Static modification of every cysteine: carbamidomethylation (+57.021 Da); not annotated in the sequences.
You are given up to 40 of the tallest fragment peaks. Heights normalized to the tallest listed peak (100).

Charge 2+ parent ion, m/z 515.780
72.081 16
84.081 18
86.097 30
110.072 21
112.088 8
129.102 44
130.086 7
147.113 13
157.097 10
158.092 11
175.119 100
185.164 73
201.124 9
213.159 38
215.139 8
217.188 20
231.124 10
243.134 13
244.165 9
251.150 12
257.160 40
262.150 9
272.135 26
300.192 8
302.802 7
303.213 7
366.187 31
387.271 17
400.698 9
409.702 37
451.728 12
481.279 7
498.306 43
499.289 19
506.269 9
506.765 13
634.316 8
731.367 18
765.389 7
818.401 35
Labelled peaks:
147.113: y1 +K
303.213: y2 +R
634.316: y5 +SED
731.367: y6 +P
366.187: y6²⁺
818.401: y7 +S
409.702: y7²⁺
213.159: b2 +VI
300.192: b3 +S
129.102: y1-H2O
130.086: y1-NH3
400.698: y7-H2O²⁺
185.164: a2
201.124: int IS
272.135: int DR
72.081: Imm-V
84.081: Imm-K-NH3
86.097: Imm-L/I
112.088: Imm-R-NH3
Candidate: VISPSEDRK
Confidence in the match: secure
Competing matches: -
Mods: none
Theoretical neutral mass: 1029.5455 Da
Backbone bonds with an ion: 5 of 8
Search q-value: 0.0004
Protein match: Protein kinase C alpha type (Prkca, P20444)
Position in protein: 317-325
Taxon: Mus musculus
Precursor neutral mass: 1029.545 Da

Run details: Sample species: Mus musculus. Jejunum enterocyte lysates (Triton X-100/NP40); lactose-agarose pull-down with on-bead trypsin/LysC digestion, or Gal3-His Ni-NTA pull-down, SDS-PAGE band, in-gel digestion, StageTip desalting; nanoLC-MS/MS on Q Exactive HF-X or Orbitrap Fusion. The digest was prepared with trypsin. Fragmentation = HCD.